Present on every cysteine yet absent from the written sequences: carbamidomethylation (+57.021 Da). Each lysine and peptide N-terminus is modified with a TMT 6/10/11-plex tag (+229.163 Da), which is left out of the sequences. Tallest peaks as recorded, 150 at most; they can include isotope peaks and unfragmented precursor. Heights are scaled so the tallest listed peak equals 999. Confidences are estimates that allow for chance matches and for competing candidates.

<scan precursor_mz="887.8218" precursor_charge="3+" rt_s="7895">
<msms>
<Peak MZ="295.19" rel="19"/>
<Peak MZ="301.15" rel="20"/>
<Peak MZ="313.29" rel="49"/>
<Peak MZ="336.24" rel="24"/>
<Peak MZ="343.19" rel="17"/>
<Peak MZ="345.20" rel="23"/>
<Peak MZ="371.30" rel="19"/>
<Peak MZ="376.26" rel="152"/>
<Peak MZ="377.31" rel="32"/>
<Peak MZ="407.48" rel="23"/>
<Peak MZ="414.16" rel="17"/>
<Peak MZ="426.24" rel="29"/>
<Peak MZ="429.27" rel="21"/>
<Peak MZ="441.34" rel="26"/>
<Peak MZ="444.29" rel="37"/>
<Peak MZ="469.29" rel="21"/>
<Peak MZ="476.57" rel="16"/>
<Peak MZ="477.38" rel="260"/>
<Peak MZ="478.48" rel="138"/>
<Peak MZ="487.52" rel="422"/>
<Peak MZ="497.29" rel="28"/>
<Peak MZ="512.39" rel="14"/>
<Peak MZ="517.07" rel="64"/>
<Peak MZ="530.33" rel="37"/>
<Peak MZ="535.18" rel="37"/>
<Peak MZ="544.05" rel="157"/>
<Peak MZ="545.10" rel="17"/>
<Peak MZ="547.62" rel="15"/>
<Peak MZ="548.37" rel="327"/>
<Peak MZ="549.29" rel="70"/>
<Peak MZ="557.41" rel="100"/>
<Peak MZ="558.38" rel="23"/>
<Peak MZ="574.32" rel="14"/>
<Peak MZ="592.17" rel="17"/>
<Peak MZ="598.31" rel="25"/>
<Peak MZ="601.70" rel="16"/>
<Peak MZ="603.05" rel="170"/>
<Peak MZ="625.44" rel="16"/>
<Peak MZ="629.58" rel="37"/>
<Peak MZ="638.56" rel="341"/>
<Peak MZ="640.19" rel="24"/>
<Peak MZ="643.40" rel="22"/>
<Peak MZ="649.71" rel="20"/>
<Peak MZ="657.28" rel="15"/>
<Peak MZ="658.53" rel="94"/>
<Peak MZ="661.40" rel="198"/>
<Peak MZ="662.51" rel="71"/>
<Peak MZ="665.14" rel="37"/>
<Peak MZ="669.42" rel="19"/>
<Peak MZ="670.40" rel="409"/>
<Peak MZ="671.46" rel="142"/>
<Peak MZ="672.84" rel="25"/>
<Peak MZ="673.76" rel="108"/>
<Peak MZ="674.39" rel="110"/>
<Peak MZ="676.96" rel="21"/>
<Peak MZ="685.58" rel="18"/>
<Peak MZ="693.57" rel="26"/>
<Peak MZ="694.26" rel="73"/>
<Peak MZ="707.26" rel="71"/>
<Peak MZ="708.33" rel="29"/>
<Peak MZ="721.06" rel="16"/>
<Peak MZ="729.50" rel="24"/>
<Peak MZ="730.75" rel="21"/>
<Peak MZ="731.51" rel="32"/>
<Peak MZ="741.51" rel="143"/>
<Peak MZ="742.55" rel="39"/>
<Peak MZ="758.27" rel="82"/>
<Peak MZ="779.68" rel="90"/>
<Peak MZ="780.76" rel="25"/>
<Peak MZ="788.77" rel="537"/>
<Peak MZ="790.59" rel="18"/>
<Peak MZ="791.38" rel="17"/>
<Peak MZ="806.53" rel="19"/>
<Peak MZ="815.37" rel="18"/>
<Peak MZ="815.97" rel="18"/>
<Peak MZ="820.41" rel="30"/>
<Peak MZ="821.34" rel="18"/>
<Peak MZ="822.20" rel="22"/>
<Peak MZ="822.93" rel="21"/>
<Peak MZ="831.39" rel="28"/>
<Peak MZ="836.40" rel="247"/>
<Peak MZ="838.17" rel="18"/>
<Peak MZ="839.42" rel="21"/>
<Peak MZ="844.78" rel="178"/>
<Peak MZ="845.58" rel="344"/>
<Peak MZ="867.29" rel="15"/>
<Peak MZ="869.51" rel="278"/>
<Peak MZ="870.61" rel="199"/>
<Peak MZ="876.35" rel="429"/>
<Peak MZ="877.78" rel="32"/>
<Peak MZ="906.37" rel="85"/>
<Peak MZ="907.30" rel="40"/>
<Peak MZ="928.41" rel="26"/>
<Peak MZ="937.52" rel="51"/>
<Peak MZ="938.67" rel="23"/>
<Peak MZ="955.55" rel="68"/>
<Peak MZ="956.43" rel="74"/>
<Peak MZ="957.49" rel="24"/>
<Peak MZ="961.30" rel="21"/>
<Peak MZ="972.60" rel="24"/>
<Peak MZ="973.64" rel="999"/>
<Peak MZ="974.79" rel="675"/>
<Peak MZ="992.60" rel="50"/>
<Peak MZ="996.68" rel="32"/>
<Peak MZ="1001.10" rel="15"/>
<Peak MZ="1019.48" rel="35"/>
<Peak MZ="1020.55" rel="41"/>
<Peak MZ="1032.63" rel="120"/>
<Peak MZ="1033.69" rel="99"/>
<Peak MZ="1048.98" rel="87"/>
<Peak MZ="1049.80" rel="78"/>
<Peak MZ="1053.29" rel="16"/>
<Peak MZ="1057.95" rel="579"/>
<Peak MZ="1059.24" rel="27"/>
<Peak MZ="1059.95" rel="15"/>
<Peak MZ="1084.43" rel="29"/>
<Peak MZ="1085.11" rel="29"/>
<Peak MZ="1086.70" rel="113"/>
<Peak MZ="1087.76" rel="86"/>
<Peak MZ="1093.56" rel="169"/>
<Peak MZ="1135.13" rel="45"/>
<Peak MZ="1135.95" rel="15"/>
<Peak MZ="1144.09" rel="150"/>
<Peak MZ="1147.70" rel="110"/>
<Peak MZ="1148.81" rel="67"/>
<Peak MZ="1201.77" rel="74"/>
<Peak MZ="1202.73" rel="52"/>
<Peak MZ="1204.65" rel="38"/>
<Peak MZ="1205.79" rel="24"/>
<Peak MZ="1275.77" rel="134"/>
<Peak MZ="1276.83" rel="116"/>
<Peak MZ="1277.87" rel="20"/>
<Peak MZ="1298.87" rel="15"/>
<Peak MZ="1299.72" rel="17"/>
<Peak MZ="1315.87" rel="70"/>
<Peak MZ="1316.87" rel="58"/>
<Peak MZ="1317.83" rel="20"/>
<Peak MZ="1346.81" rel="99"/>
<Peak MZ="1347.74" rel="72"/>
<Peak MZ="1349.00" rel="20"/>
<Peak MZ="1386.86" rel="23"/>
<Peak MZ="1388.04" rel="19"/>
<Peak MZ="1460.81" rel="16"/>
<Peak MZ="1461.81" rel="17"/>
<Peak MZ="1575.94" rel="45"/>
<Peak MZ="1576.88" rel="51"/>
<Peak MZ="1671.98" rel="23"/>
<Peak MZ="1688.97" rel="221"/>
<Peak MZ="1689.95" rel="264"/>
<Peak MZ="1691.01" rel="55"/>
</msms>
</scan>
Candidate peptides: {"DVLIAQYDGAANDLPSQLATK": 0.99}
Modifications: only the fixed ones
Error: +0.3 ppm
Share of listed intensity explained: 75%
Bond coverage: 19 of 20
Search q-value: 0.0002
From protein: protein disulfide-isomerase (PAPYR_2003, A0ABQ8UVN5)
Location: 437-457
Measured neutral mass: 2660.444 Da
Order not fixed by the main ion series: S16-Q17
Ions assigned: b1 at 345.20, y1 at 376.26, y1 M+1 at 377.31, b2-18 at 426.24, b2 at 444.29, y2 at 477.38, y7(2+) at 487.52, y3-18 at 530.33, y8(2+) at 544.05, y3 at 548.37, y3 M+1 at 549.29, b3 at 557.41, b3 M+1 at 558.38, b9(2+) at 603.05, b10(2+) at 638.56, y4-18 at 643.40, y10(2+) at 658.53, y4 at 661.40, y4 M+1 at 662.51, b4 at 670.40, b4 M+1 at 671.46, b11(2+) at 673.76, y12(2+) at 729.50, b5 at 741.51, b5 M+1 at 742.55, y13(2+) at 758.27, b13-18(2+) at 779.68, b13(2+) at 788.77, b14-18(2+) or b14-17(2+) at 836.40, b14(2+) at 844.78, b6 at 869.51, b6 M+1 at 870.61, y6 at 876.35, y7-18 at 955.55, y7 at 973.64, y7 M+1 at 974.79, y17(2+) at 996.68, b7 at 1032.63, b7 M+1 at 1033.69, b18(2+) at 1057.95, y8 at 1086.70, y8 M+1 at 1087.76, b19(2+) at 1093.56, b8 at 1147.70, b8 M+1 at 1148.81, y9 at 1201.77, y9 M+1 at 1202.73, b9 at 1204.65, b9 M+1 at 1205.79, b10 at 1275.77, b10 M+1 at 1276.83, y10 at 1315.87, y10 M+1 at 1316.87, b11 at 1346.81, b11 M+1 at 1347.74, y11 at 1386.86, y11 M+1 at 1388.04, b14 at 1688.97, b14 M+1 at 1689.95

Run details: organism=Paratrimastix pyriformis. Differential centrifugation fractions (9 pellets plus cytosol); SP3 trypsin digestion; TMT10plex labelling; pooled and high-pH reversed-phase fractionated into 8 fractions; nanoLC on 50 cm EASY-Spray column, Orbitrap Fusion SPS-MS3. Digestion protease: trypsin. Acquisition details: instrument Orbitrap Fusion, fragmentation CID. Expect fragment mass errors of up to 0.5 m/z.